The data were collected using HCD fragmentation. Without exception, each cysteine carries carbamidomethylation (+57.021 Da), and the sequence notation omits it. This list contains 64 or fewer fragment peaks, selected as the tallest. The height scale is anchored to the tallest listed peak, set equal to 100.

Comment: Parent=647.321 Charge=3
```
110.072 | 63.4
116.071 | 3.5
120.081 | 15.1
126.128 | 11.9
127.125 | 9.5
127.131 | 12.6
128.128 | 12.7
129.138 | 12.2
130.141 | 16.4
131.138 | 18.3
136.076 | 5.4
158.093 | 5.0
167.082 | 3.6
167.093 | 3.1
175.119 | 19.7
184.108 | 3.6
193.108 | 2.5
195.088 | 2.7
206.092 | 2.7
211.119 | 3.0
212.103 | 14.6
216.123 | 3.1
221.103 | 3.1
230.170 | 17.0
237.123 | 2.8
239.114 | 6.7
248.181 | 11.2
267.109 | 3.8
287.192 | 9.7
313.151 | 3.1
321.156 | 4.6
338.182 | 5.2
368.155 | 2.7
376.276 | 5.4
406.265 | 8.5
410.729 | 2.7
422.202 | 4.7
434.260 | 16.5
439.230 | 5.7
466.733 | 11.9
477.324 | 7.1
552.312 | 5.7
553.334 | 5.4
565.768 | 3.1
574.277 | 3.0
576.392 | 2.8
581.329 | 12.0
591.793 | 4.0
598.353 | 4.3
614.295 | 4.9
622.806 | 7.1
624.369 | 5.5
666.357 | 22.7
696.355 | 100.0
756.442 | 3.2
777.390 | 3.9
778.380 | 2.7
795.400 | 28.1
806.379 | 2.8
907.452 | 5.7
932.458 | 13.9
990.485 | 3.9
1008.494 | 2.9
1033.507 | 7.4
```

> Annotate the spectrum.
175.119 (y1 +R); 338.182 (y2 +Y); 439.230 (y3 +T); 552.312 (y4 +L); 666.357 (y5 +N); 795.400 (y6 +E); 932.458 (y7 +H); 466.733 (y7++); 1033.507 (y8 +T); 574.277 (y9++ +N); 622.806 (y10++ +P); 158.093 (y1-NH3); 321.156 (y2-NH3); 422.202 (y3-NH3); 777.390 (y6-H2O); 778.380 (y6-NH3); 565.768 (y9-NH3++); 614.295 (y10-NH3++); 313.151 (int. PNT); 368.155 (int. THE); 110.072 (Imm-H); 120.081 (Imm-F); 136.076 (Imm-Y)

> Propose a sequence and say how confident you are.
  TKGFFDPNTHENLTYR (prob. 90%)